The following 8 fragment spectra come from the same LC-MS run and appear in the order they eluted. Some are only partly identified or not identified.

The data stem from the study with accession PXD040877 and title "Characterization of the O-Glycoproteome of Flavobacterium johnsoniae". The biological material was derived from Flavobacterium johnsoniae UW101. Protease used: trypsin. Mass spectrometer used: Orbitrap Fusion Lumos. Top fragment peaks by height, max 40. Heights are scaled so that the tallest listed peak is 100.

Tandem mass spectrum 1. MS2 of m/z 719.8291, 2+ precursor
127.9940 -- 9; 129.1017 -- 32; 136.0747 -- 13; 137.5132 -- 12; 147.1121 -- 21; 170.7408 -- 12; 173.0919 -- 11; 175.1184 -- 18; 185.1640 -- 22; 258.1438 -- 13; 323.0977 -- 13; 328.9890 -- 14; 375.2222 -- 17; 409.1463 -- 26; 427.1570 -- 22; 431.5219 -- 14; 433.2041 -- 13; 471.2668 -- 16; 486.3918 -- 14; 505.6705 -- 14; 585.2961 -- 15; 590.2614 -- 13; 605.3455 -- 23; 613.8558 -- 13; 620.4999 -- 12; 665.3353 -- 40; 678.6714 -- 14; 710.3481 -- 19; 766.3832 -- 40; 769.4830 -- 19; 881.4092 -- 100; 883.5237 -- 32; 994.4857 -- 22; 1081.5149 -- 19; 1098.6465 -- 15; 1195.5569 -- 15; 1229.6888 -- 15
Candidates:
#1 ENNSIDTGANFTR, 99%
Calculated mass: 1437.6484 Da | Mass error: -3.3 ppm | Source protein: histidine kinase (Fjoh_4858, A5FAA6) | Protein positions: 439-451
Annotated peaks: 175.1184: y1, 665.3353: y6, 766.3832: y7, 881.4092: y8, 994.4857: y9, 1081.5149: y10, 1195.5569: y11, 427.1570: b4-H2O
Another precursor seems to contribute: VLQSKNPALLVEK [z=2] - 147.1121: y1, 375.2222: y3, 769.4830: y7, 883.5237: y8, 1098.6465: y10

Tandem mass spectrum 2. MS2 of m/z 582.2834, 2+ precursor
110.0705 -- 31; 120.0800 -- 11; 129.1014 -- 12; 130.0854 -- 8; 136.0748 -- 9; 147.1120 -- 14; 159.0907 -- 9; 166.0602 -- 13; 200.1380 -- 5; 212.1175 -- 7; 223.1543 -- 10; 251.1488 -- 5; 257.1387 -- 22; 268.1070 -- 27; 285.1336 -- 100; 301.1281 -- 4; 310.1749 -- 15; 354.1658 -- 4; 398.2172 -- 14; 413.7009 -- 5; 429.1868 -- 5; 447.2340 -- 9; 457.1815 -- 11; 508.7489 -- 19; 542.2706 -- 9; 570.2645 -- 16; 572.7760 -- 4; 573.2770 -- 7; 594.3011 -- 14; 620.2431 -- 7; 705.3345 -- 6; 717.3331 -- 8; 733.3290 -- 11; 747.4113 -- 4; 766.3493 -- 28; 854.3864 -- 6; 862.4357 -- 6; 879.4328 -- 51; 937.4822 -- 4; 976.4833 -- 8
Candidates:
#1 FHIGDFHYK, 99%
Calculated mass: 1162.5560 Da | Mass error: -3.2 ppm | Source protein: Hypothetical lipoprotein (Fjoh_1342, A5FK97) | Protein positions: 69-77
Annotated peaks: 147.1120: y1, 310.1749: y2, 447.2340: y3, 594.3011: y4, 766.3493: y6, 879.4328: y7, 508.7489: y8++, 285.1336: b2, 398.2172: b3, 570.2645: b5, 717.3331: b6, 854.3864: b7, 129.1014: y1-H2O, 130.0854: y1-NH3, 257.1387: a2, 542.2706: a5, 573.2770: precursor-H2O++, 223.1543: int. HI-CO, 251.1488: int. HI, 301.1281: int. HY, 457.1815: int. GDFH, 110.0705: H immonium, 120.0800: F immonium, 136.0748: Y immonium

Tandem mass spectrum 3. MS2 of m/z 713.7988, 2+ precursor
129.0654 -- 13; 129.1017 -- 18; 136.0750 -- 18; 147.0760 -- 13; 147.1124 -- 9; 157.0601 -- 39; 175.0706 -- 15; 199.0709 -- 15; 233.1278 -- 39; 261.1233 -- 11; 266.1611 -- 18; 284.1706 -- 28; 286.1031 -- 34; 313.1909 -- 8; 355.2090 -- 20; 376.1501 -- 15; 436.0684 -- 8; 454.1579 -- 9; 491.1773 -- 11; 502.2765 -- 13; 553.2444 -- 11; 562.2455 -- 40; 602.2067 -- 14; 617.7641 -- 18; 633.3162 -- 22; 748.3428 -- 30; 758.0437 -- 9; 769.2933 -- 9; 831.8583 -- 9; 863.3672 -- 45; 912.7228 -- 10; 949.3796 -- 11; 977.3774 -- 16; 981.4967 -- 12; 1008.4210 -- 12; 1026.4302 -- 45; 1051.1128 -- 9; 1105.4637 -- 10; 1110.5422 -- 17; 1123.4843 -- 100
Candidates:
#1 SSEPYDDMFAHK, 99%
Calculated mass: 1425.5871 Da | Mass error: -2.8 ppm | Source protein: Hypothetical lipoprotein (Fjoh_4103, A5FCF2) | Protein positions: 313-324
Annotated peaks: 147.1124: y1, 284.1706: y2, 355.2090: y3, 502.2765: y4, 633.3162: y5, 748.3428: y6, 863.3672: y7, 1026.4302: y8, 1123.4843: y9, 562.2455: y9++, 175.0706: b2, 129.1017: y1-H2O, 266.1611: y2-H2O, 1008.4210: y8-H2O, 1105.4637: y9-H2O, 553.2444: y9-H2O++, 617.7641: y10-H2O++, 157.0601: b2-H2O, 286.1031: b3-H2O, 147.0760: a2, 233.1278: int. PY-CO, 261.1233: int. PY, 376.1501: int. PYD, 491.1773: int. PYDD, 136.0750: Y immonium

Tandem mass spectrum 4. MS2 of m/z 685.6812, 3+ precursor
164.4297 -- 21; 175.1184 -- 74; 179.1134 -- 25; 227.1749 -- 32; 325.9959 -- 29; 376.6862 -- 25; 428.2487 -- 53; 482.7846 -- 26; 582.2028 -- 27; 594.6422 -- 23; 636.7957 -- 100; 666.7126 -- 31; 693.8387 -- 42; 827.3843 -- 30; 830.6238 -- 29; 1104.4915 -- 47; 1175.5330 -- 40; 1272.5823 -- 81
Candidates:
#1 GEKILELPAGGYNNHWTR, 90%
Calculated mass: 2054.0334 Da | Mass error: -5.6 ppm | Source protein: Glucose/sorbosone dehydrogenase-like protein (Fjoh_0422, A5FMV9) | Protein positions: 174-191
Annotated peaks: 175.1184: y1, 827.3843: y6, 1104.4915: y9, 1175.5330: y10, 1272.5823: y11, 636.7957: y11++, 428.2487: b4, 227.1749: int. IL

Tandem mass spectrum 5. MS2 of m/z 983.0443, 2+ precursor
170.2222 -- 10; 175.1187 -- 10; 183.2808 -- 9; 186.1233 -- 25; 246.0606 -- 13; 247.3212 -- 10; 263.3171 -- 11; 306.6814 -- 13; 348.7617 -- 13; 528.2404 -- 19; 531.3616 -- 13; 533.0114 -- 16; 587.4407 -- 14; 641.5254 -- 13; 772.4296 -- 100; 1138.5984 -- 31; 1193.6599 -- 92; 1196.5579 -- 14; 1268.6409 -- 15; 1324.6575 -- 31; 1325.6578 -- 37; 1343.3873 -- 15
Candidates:
#1 VAGLNIIRPSGDPAAGSTIR, 60%
Annotated peaks: 175.1187: y1, 772.4296: y8, 1193.6599: b12

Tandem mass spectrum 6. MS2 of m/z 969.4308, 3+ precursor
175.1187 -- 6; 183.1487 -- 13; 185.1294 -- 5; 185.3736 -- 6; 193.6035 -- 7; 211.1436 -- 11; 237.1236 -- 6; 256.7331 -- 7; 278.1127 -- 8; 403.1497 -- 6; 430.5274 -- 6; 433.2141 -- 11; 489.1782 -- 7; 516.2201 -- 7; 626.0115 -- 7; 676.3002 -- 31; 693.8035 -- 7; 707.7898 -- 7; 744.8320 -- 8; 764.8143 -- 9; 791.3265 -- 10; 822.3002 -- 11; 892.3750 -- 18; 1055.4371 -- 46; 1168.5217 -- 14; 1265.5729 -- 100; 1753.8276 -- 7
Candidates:
#1 SDGFHYDKEATYNIPIYTDNEGNSR, 90%
Calculated mass: 2905.2791 Da | Mass error: -2.9 ppm | Source protein: histidine kinase (Fjoh_3461, A5FE88) | Protein positions: 226-250
Annotated peaks: 175.1187: y1, 433.2141: y4, 676.3002: y6, 791.3265: y7, 892.3750: y8, 1055.4371: y9, 1168.5217: y10, 1265.5729: y11, 822.3002: b7, 764.8143: b13++, 183.1487: int. IP-CO, 211.1436: int. IP, 278.1127: int. YN

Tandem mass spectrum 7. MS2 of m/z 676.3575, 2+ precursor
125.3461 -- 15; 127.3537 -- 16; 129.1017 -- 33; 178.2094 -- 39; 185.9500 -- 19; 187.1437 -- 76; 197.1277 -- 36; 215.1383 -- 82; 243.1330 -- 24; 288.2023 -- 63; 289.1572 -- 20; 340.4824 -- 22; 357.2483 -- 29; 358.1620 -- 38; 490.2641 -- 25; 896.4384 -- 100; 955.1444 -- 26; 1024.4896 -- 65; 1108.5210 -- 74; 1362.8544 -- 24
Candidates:
#1 LTLQNMM(ox)FPLK, 50%
#2 LTLQNM(ox)MFPLK, 40%
Positional isomers that this scan does not fully resolve.
Source protein: UDP-N-acetylglucosamine--N-acetylmuramyl-(pentapeptide) pyrophosphoryl-undecaprenol N-acetylglucosamine transferase (murG, A5FIY3) | Protein positions: 69-79
Annotated peaks under the best match: 357.2483: y3, 896.4384: y7, 1024.4896: y8, 215.1383: b2, 129.1017: y1-H2O, 197.1277: b2-H2O, 187.1437: a2

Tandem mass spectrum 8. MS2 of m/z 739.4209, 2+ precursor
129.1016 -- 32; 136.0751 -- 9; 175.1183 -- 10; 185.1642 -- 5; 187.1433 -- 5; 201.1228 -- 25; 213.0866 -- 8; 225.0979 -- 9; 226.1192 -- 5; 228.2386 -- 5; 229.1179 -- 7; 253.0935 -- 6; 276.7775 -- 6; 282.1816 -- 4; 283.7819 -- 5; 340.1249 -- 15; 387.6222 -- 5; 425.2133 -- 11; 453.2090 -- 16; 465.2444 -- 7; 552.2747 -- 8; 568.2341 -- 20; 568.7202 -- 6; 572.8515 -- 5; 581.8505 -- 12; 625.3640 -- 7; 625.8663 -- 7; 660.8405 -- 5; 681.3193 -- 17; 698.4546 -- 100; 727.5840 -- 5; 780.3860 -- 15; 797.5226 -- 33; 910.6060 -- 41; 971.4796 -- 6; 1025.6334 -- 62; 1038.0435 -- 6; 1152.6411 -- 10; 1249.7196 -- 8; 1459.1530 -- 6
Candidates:
#1 DISHDLVPTLLVR, 99%
Calculated mass: 1476.8300 Da | Mass error: -1.9 ppm | Source protein: histidine kinase (Fjoh_4665, A5FAU8) | Protein positions: 163-175
Annotated peaks: 175.1183: y1, 698.4546: y6, 797.5226: y7, 910.6060: y8, 1025.6334: y9, 581.8505: y10++, 1249.7196: y11, 625.3640: y11++, 229.1179: b2, 453.2090: b4, 568.2341: b5, 681.3193: b6, 780.3860: b7, 201.1228: a2, 425.2133: a4, 225.0979: int. SH, 253.0935: int. HD, 340.1249: int. SHD, 465.2444: int. HDLV, 625.8663: y11++ 13C